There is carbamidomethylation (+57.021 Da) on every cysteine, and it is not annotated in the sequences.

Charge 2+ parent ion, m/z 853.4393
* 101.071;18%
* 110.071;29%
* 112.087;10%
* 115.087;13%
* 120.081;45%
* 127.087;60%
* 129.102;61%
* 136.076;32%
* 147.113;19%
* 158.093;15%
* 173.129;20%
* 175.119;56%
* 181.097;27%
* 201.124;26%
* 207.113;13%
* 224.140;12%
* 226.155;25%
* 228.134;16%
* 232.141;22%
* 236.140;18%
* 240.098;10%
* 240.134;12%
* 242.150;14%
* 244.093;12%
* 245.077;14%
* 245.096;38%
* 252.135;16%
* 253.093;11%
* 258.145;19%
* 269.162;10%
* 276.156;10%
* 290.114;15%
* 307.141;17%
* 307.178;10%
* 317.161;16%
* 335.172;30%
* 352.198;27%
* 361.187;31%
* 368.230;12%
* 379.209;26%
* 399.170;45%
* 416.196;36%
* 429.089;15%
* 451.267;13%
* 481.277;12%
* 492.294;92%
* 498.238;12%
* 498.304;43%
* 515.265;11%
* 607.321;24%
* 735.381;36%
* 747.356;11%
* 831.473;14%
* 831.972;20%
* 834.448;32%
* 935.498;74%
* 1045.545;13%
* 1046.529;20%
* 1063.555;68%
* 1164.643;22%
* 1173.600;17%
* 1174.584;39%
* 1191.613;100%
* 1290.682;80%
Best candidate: (carb)-M(ox)PKVQQTVQDLFGR (0.98)
Molecular formula: C73H120N22O23S
Monoisotopic mass: 1704.8617 Da
Mass error: +1.4 ppm
Share of listed intensity explained: 59%
Backbone bonds with an ion: 11 of 13
From protein: Stress-70 protein, mitochondrial (HSPA9, P38646)
Protein's organism: Homo sapiens
Order not fixed by the main ion series: M1-K3
Assignments:
| m/z | ion |
|---|---|
| 175.12 | y1 +R |
| 232.14 | y2 +G |
| 379.21 | y3 +F |
| 492.29 | y4 +L |
| 607.32 | y5 +D |
| 735.38 | y6 +Q |
| 834.45 | y7 +V |
| 935.50 | y8 +T |
| 1063.56 | y9 +Q |
| 1191.61 | y10 +Q |
| 1290.68 | y11 +V |
| 416.20 | b3 +(carb)-M(ox)PK |
| 515.27 | b4 +V |
| 158.09 | y1-NH3 |
| 1045.55 | y9-H2O |
| 1046.53 | y9-NH3 |
| 1173.60 | y10-H2O |
| 1174.58 | y10-NH3 |
| 352.20 | b3-CH4SO |
| 399.17 | b3-NH3 |
| 451.27 | b4-CH4SO |
| 498.24 | b4-NH3 |
| 173.13 | internal TV-CO |
| 201.12 | internal TV |
| 226.16 | internal PK |
| 228.13 | internal VQ |
| 244.09 | internal QD |
| 101.07 | imm Q |
| 112.09 | imm R-NH3 |
| 120.08 | imm F |

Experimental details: The sample material stems from Homo sapiens. Conditions of this sample: clinical group: histologically normal; time: adult; material: CD4+ T cells; extract: SDS-PAGE gel protein fractionation; method: gel fractionation, LTQ Orbitrap Velos; fraction: 32. The digest was prepared with trypsin. Fragmentation was carried out by HCD.